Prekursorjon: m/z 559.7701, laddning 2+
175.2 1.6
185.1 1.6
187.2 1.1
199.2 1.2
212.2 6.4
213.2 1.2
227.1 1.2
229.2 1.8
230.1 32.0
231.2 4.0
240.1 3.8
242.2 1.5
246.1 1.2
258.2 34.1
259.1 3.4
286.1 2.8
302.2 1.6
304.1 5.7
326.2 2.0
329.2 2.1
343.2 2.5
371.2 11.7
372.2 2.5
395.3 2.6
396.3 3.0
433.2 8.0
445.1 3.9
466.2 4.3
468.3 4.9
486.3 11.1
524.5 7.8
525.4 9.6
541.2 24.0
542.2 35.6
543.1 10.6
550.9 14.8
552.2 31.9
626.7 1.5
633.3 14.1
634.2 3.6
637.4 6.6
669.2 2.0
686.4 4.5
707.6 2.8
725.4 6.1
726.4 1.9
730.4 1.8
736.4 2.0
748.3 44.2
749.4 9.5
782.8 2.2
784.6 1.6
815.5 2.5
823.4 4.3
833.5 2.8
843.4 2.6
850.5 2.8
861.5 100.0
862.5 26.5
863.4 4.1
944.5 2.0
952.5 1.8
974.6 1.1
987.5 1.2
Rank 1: (cam)-SLLDAEEER (moderate)
Observed mass: 1117.526 Da
Ions assigned:
m/z 861.5: y7
m/z 748.3: y6
m/z 258.2: b2
m/z 230.1: a2
m/z 862.5: y7 M+1
m/z 550.9: p-18(2+)
m/z 633.3: y5
m/z 371.2: b3
m/z 486.3: b4
m/z 749.4: y6 M+1
m/z 433.2: y3
m/z 304.1: y2
m/z 468.3: b4-18
m/z 686.4: b6
m/z 240.1: b2-18
m/z 634.2: y5 M+1
m/z 286.1: y2-18
m/z 843.4: y7-18
m/z 815.5: b7
m/z 372.2: b3 M+1
m/z 343.2: a3
m/z 944.5: b8
m/z 175.2: y1

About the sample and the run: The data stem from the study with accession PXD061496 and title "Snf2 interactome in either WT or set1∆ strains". Derived from Saccharomyces cerevisiae. Experimental condition: material: Snf2-GFP affinity purification; extract: GFP nanobody pull-down, in-gel trypsin digest. Proteolytic enzyme: trypsin. Measurements were performed with Orbitrap Fusion as the instrument. Expect fragment mass errors of up to 0.5 m/z.